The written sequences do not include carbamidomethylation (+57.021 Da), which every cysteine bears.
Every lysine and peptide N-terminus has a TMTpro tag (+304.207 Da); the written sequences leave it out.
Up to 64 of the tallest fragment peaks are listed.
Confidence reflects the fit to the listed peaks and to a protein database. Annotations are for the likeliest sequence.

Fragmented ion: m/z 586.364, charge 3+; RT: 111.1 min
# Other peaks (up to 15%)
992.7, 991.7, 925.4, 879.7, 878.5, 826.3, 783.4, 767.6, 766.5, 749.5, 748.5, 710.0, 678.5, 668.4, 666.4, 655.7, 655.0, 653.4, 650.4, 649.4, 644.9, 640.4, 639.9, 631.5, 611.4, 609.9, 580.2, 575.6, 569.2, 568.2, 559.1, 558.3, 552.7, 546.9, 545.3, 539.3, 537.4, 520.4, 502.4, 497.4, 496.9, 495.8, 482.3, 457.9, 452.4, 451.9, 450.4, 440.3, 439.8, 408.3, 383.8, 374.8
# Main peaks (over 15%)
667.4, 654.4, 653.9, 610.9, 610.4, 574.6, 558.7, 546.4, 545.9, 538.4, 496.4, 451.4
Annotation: y1 +K (451.4); y3 +TT (653.4); y4 +L (766.5); b3 +IM(ox)L (678.5); b5 +AE (878.5); b5^2 (439.8); b6 +I (991.7); b6^2 (496.4); b9^2 +LTT (653.9); y4-H2O (748.5); b9-H2O^2 (644.9); a2 (537.4); y4+i (767.6); b6+i (992.7)
Ranked matches: {"IM(ox)LAEILTTK": "firm"}
Mods: oxidation on M2 | Theoretical neutral mass: 1756.0665 Da | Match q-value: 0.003 | Precursor neutral mass: 1756.070 Da | Order not shown by the fragments: I1-L3, A4-E5

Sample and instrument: The origin of the sample is Macaca mulatta. Recorded for this sample: run type: fraction series; material: seminal fluid; mixed conditions: pre-THC, moderate THC, heavy THC and post-discontinuation samples plus pooled reference. enzyme=trypsin. Spectra were acquired on Orbitrap Fusion. Fragments were measured at unit resolution, so match them within 0.5 m/z.